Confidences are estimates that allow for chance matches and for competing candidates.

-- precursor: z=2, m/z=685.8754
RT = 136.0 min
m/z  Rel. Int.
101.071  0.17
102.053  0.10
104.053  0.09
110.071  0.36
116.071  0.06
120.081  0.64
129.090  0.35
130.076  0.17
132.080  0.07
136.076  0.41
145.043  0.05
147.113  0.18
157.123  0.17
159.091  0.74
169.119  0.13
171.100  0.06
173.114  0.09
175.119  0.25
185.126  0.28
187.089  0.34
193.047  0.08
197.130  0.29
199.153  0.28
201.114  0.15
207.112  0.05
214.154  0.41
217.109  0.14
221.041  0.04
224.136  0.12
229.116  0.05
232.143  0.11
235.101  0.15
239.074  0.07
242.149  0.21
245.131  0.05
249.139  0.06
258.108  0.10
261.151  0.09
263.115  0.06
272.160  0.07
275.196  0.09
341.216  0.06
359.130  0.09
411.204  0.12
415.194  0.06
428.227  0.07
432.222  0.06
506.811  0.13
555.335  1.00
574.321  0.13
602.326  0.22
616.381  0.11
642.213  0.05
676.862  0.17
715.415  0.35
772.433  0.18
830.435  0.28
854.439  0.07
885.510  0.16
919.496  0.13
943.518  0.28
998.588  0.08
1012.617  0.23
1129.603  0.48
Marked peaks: 101.071 -> a1 | 159.091 -> imm(W) | 175.119 -> y1 | 214.154 -> a2 | 224.136 -> b2-H2O | 232.143 -> y2 | 242.149 -> b2 | 258.108 -> internal AEG | 411.204 -> b3-NH3 | 415.194 -> y4-NH3 | 428.227 -> b3 | 432.222 -> y4 | 602.326 -> y6 | 676.862 -> prec-H2O++ | 715.415 -> y7 | 830.435 -> y8 | 943.518 -> y9 | 1129.603 -> y10
Best hit: QIWLDLGLAEGR
Match confidence: firm, 99%
Not ruled out: nothing close
Chemical formula: C62H99N17O18
Error: +0.6 ppm
Matched intensity: 35%
Bonds covered: 8 of 11
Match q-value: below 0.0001

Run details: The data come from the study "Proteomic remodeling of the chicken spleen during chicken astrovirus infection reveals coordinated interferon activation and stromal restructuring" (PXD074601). organism=Gallus gallus. Conditions of this sample: strain: specific-pathogen-free White Leghorn; material: spleen; time: 4 days post-infection. Enzyme used for proteolysis: trypsin. The mass spectrometer was Q Exactive.